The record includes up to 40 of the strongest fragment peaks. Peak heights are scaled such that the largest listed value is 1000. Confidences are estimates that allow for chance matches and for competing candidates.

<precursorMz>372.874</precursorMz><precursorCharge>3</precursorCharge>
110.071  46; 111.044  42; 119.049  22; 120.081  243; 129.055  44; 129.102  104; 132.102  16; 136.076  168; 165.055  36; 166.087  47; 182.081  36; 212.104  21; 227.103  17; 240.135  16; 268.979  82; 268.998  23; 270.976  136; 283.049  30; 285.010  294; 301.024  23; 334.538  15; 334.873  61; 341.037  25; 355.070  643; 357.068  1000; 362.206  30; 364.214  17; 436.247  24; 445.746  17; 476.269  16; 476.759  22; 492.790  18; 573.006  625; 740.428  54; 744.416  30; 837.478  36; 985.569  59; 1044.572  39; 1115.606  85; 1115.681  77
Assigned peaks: 120.081 -> imm F, 129.102 -> b2++, 166.087 -> y1, 362.206 -> b6-NH3++, 476.269 -> b8++, 740.428 -> b6, 837.478 -> b7
Match: KKKEPEPNF
Est. probability: 90%
Modified residues: none; Chemical formula: C51H81N13O15; Calculated monoisotopic mass: 1115.5975 Da; Cleavages seen: 4 of 8; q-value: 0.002; Protein's organism: Homo sapiens; Precursor neutral mass: 1115.600 Da; Order not fixed by the main ion series: K3-E6

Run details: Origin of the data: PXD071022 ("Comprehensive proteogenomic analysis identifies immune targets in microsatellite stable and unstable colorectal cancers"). Species of origin: Homo sapiens. The sample: material: primary tumor tissue (colon); clinical group: colorectal adenocarcinoma; extract: HLA class I peptides (W6/32 immunoprecipitation). The peptides were not produced by a protease digestion step. Analysis was carried out on Orbitrap Ascend.